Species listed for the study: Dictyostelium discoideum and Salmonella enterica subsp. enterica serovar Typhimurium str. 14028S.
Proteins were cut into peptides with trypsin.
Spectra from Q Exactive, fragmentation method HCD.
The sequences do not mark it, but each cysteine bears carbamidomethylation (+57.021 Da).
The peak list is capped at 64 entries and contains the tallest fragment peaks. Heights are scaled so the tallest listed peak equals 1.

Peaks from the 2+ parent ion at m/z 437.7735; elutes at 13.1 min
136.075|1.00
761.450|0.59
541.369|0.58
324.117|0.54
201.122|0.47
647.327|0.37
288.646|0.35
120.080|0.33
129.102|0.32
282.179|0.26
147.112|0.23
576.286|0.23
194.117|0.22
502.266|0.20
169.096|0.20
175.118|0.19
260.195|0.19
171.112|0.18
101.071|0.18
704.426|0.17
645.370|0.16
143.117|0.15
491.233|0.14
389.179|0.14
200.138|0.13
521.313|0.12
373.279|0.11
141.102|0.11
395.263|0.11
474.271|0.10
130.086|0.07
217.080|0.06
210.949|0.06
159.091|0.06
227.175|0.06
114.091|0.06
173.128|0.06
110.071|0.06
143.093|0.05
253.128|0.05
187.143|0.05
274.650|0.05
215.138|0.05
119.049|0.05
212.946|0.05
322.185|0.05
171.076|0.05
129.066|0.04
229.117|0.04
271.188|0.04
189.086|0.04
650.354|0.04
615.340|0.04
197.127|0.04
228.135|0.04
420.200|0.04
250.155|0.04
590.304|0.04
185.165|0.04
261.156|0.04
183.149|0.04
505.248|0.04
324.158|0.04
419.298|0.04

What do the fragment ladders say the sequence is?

The precursor at m/z 437.7735 with charge 2+ has a neutral mass of 873.532 Da.

y series, C-terminal residue first, counted from water plus a proton (19.018):
y1 147.112: +128.094 = K
y2 260.195: +113.083 = L/I
y3 373.279: +113.084 = L/I
y5 541.369: +168.090 = maybe A + P; order not shown
y6 704.426: +163.057 = Y
y7 761.450: +57.024 = G
The gap from the last y ion to the whole peptide (MH+) is 113.09, which corresponds to L/I

b ions, from the N-terminus, starting at a proton (1.007):
b2 171.112: +170.105 = maybe A + V, or G + L/I; order not shown
b? 502.266: +331.154 = unidentified residues
From the final b ion to the full peptide (MH+, water subtracted): 354.26 = unidentified residues

These singly charged ions give only part of the sequence: LGY(168.090 Da)LLK. Leu and Ile weigh the same, so both are written L.

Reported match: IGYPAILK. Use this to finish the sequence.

The gap of 168.090 is PA, calculated 168.090.
The peptide's calculated mass is 873.532 Da.

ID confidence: very strong
Peak annotations: {"y1-H2O": 129.102, "y1-NH3": 130.086, "Y immonium": 136.075, "a2": 143.117, "y1": 147.112, "b2": 171.112, "y2": 260.195, "y5++": 271.188, "int. PAI": 282.179, "y3": 373.279, "int. GYPA": 389.179, "int. PAIL": 395.263, "a5": 474.271, "b5": 502.266, "y5": 541.369, "y6": 704.426, "y7": 761.450}